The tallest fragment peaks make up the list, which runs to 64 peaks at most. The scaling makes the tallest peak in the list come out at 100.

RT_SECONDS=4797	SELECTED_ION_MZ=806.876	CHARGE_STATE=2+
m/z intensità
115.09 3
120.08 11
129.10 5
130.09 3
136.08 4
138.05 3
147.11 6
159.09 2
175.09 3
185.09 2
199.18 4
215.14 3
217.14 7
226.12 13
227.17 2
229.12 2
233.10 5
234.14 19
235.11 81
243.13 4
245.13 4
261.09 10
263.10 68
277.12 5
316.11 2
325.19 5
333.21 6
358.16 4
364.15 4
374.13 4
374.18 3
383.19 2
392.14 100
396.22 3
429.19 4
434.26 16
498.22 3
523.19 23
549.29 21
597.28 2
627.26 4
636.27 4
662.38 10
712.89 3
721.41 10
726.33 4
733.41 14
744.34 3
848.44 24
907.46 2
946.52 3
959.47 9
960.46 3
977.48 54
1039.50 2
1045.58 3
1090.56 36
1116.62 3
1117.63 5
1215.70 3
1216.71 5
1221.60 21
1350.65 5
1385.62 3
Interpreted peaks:
147.11 y1 +K
234.14 y2 +S
333.21 y3 +V
434.26 y4 +T
549.29 y5 +D
662.38 y6 +I
733.41 y7 +A
848.44 y8 +D
977.48 y9 +E
1090.56 y10 +I
1221.60 y11 +M
1350.65 y12 +E
263.10 b2 +DF
392.14 b3 +E
523.19 b4 +M
636.27 b5 +I
129.10 y1-H2O
130.09 y1-NH3
959.47 y9-H2O
960.46 y9-NH3
374.13 b3-H2O
235.11 a2
364.15 a3
215.14 internal-IE-CO
217.14 internal-MI-CO
229.12 internal-ID
233.10 internal-EM-CO
243.13 internal-IE
245.13 internal-MI
261.09 internal-EM
277.12 internal-FE
316.11 internal-EDA
358.16 internal-IED
374.18 internal-EMI
120.08 Imm-F
Rank 1: DFEMIEDAIDTVSK
Match confidence: 0.99
Matched intensity: 85%
Bonds covered: 12 of 13
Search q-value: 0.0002
Protein's organism: Psylliodes chrysocephalus
Residues whose order the peaks leave open: D1-F2

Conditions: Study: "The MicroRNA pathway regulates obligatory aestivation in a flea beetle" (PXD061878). Sample from Psylliodes chrysocephalus. Sample details: material: whole body, adult females (pool of 4). The digesting enzyme was trypsin. Acquisition details: instrument Q Exactive, fragmentation HCD.